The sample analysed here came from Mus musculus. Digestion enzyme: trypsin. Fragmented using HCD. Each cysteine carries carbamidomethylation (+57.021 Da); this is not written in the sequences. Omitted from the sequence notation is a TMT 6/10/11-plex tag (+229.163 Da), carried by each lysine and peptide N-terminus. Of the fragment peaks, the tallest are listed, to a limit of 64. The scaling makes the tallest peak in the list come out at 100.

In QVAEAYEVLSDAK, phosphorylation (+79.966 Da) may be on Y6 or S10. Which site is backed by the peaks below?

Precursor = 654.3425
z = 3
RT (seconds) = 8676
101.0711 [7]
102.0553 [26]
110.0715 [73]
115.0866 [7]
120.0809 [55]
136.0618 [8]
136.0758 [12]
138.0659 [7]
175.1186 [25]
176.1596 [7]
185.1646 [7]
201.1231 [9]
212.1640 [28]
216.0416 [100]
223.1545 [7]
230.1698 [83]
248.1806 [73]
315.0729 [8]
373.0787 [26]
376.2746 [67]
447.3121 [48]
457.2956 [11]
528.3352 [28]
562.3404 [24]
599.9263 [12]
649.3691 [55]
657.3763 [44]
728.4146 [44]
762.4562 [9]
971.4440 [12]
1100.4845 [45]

Supporting ion data: y4+ at 649.3691, b6+ at 971.4440 and b7+ at 1100.4845. Fit: Y6, not S10. So it is Y6: QVAEAY[Phospho]EVLSDAK.

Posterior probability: 0.99
Explained peaks: 376.27 -> y1+, 447.31 -> y2+, 562.34 -> y3+, 649.37 -> y4+, 762.46 -> y5+, 457.30 -> b2+, 528.34 -> b3+, 657.38 -> b4+, 728.41 -> b5+, 971.44 -> b6+, 1100.48 -> b7+, 201.12 -> int LS, 315.07 -> int AY[Phospho], 373.08 -> int Y[Phospho]E, 101.07 -> immonium Q, 102.06 -> immonium E, 136.08 -> immonium Y, 216.04 -> immonium Y(ph), 230.17 -> tag ion